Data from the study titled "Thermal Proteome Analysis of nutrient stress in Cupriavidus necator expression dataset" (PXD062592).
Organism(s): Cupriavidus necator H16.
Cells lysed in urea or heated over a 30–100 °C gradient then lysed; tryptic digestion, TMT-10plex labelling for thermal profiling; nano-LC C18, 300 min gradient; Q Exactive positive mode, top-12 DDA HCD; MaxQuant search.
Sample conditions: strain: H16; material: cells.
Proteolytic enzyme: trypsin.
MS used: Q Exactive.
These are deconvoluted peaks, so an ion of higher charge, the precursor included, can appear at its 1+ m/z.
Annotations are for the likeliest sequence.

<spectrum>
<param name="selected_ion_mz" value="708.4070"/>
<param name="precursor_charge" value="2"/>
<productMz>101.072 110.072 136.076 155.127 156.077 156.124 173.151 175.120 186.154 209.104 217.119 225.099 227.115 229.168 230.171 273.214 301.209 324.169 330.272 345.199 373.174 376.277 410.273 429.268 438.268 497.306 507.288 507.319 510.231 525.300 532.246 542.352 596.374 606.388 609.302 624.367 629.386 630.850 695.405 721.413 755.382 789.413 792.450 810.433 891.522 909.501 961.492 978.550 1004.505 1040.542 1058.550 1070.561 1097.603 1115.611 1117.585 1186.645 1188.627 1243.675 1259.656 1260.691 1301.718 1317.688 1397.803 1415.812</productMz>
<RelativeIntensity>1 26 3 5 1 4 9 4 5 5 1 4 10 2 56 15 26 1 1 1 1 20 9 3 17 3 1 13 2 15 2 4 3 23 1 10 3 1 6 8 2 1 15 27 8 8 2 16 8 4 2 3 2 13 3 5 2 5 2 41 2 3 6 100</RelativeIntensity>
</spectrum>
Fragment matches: 110.07 [imm(H)]; 225.10 [internal HS]; 230.17 [whole tag]; 273.21 [a1]; 301.21 [b1]; 324.17 [internal HSV]; 373.17 [internal SVAD]; 376.28 [y1]; 410.27 [a2]; 438.27 [b2]; 497.31 [a3]; 507.29 [b3-H2O]; 507.32 [y2]; 525.30 [b3]; 596.37 [a4]; 606.39 [y3]; 624.37 [b4]; 695.41 [b5]; 721.41 [y4]; 792.45 [y5]; 810.43 [b6]; 891.52 [y6]; 909.50 [b7]; 978.55 [y7]; 1040.54 [b8]; 1097.60 [y8-H2O]; 1115.61 [y8]; 1415.81 [p]
Candidate: (+229.16)-AHSVADVMK(+229.16), 0.99
PTMs: a TMT 6/10/11-plex tag on the N-terminus and a TMT 6/10/11-plex tag on K9
Error: -1.0 ppm
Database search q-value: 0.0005
Protein match: Glutamine synthetase (glnA1, Q0K990)